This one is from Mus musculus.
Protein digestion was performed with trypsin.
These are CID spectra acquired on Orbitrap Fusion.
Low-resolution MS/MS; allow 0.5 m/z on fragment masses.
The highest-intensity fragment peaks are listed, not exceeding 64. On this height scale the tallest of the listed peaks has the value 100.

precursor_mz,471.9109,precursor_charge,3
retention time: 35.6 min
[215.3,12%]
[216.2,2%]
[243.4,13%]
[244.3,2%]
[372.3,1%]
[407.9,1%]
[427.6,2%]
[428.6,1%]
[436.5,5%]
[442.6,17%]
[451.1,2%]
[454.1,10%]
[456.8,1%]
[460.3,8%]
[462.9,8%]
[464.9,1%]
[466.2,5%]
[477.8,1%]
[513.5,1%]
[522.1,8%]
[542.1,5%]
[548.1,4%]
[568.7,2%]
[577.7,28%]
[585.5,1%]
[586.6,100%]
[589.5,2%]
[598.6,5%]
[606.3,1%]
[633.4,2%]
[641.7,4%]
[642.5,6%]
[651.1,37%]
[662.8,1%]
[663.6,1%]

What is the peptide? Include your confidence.
LEENNHK(tmt)TEA
Confidence in the match: 99%

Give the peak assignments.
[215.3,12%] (a_2)
[216.2,2%] (unknown)
[243.4,13%] (b_2)
[244.3,2%] (unknown)
[372.3,1%] (unknown)
[407.9,1%] (unknown)
[427.6,2%] (unknown)
[428.6,1%] (unknown)
[436.5,5%] (unknown)
[442.6,17%] (b_9+++)
[451.1,2%] (unknown)
[454.1,10%] (unknown)
[456.8,1%] (unknown)
[460.3,8%] (unknown)
[462.9,8%] (unknown)
[464.9,1%] (unknown)
[466.2,5%] (precursor-H2O+++)
[477.8,1%] (unknown)
[513.5,1%] (unknown)
[522.1,8%] (y_7++)
[542.1,5%] (unknown)
[548.1,4%] (b_7++)
[568.7,2%] (unknown)
[577.7,28%] (y_8-H2O++ or y_8-NH3++)
[585.5,1%] (unknown)
[586.6,100%] (y_8++)
[589.5,2%] (unknown)
[598.6,5%] (b_8++)
[606.3,1%] (unknown)
[633.4,2%] (unknown)
[641.7,4%] (unknown)
[642.5,6%] (unknown)
[651.1,37%] (y_9++)
[662.8,1%] (unknown)
[663.6,1%] (unknown)

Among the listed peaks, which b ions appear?
b2, b7, b8 and b9.

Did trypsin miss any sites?
Count: 1. Location: after K7.

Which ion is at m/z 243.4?
The peak at m/z 243.4 belongs to b_2, i.e. the first 2 residues (LE), charge 1+.